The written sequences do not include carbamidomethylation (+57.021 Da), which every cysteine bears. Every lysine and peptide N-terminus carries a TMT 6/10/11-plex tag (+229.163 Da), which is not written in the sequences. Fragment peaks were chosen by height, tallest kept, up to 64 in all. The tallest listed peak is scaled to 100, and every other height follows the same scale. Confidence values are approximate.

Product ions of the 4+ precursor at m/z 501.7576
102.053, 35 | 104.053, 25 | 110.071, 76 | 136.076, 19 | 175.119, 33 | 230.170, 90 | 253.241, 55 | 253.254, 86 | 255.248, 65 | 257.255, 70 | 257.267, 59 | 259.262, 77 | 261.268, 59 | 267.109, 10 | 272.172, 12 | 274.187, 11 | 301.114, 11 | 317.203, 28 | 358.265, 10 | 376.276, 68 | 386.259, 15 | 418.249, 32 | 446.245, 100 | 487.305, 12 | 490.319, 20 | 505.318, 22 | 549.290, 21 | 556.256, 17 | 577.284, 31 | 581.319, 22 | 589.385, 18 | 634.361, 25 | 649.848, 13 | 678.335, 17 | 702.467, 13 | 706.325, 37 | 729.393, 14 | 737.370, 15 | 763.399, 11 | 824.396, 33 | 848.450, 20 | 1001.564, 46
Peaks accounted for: 376.276: y1 +K; 505.318: y2 +E; 634.361: y3 +E; 763.399: y4 +E; 581.319: y7++ +ERL; 649.848: y8++ +H; 317.203: b1 +S; 446.245: b2 +E; 577.284: b3 +M; 706.325: b4 +E; 358.265: y1-H2O; 487.305: y2-H2O; 556.256: b7-NH3++; 418.249: a2; 549.290: a3; 678.335: a4; 102.053: imm E; 104.053: imm M; 110.071: imm H; 230.170: tag ion
First choice: SEMEHERLEEEK - 99%
PTMs: only the fixed ones; Elemental formula: C78[13C]8H140N20[15N]2O30S; Share of listed intensity explained: 48%; Cleavages seen: 9 of 11; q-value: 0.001; Order not fixed by the main ion series: E6-L8

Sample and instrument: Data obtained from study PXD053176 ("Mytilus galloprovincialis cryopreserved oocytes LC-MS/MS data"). This sample is of Mytilus galloprovincialis origin. Experimental condition: material: oocytes; multiplexed conditions: seawater control, DMSO 1.5 M, ethylene glycol 1.5 M, each cryoprotectant with flash freezing or monitored slow freezing; fraction: 1. The protein sample was treated with trypsin for digestion. Instrument: LTQ Orbitrap Elite.